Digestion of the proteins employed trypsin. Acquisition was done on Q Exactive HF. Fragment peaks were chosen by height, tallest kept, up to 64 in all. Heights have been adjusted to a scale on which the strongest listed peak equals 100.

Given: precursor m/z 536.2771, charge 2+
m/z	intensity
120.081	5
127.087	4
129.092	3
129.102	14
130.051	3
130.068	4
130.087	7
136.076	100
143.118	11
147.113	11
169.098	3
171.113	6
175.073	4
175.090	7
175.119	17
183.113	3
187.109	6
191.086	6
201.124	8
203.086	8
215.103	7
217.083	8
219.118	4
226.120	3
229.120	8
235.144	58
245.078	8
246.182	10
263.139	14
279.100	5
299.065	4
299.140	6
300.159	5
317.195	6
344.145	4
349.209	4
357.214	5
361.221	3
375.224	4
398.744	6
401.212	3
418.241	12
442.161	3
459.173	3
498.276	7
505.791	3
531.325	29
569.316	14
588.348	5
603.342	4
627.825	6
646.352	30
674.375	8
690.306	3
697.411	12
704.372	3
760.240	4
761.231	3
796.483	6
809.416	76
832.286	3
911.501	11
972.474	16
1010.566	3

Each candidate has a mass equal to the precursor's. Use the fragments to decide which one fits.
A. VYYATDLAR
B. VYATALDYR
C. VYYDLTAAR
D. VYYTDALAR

Which one? C, VYYDLTAAR. Number of matched b and y ions: 5 for A, 4 for B, 8 for C and 5 for D.

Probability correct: 99%
Assigned peaks: 136.076: Imm-Y, 175.119: y1, 201.124: int DL-CO, 229.120: int DL, 235.144: a2, 263.139: b2, 279.100: int YD, 317.195: y3, 357.214: int LTAA, 401.212: y4-NH3, 418.241: y4, 442.161: int YYD, 531.325: y5, 646.352: y6, 809.416: y7, 972.474: y8